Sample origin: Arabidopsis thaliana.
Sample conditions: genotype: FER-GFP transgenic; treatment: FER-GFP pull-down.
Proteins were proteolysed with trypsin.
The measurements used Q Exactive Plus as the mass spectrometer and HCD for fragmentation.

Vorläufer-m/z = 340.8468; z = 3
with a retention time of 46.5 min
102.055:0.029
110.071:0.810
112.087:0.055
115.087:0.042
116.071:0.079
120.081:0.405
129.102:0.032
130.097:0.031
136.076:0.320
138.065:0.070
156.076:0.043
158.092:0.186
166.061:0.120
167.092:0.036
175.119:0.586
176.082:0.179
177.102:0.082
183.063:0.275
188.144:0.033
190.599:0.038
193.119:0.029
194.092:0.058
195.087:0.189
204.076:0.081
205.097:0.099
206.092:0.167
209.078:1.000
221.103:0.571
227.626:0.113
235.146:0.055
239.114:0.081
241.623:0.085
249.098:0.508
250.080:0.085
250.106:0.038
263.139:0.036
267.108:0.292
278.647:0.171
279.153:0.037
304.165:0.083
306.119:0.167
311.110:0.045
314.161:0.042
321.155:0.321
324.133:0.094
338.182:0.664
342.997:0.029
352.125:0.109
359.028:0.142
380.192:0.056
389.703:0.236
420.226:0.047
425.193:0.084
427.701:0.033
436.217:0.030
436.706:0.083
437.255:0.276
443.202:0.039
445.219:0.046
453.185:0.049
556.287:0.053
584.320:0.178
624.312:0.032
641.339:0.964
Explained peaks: y1 = 175.119, y2 = 338.182, y4 = 584.320, y5 = 641.339, y6(2+) = 389.703, b3 = 380.192, b3(2+) = 190.599, y1-NH3 = 158.092, y2-NH3 = 321.155, y3-NH3 = 420.226, y5-NH3 = 624.312, y7-H2O(2+) = 445.219, HG-CO internal = 167.092, GF-CO internal = 177.102, HG internal = 195.087, GF internal = 205.097, VY-CO internal = 235.146, EH-CO internal = 239.114, EH-H2O internal = 249.098, VY internal = 263.139, EH internal = 267.108, GFV internal = 304.165, EHG-H2O internal = 306.119, EHG internal = 324.133, immonium E = 102.055, immonium H = 110.071, immonium R-NH3 = 112.087, immonium F = 120.081, immonium Y = 136.076
Likeliest peptide: LEHGFVYR
Estimated probability: 99%
Runners-up: none
Molecular formula: C48H69N13O12; Calculated mass: 1019.5189 Da; Error: -0.3 ppm; Explained intensity: 61%; Cleavages seen: 5 of 7; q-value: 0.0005; Order not fixed by the main ion series: L1-E2, F5-V6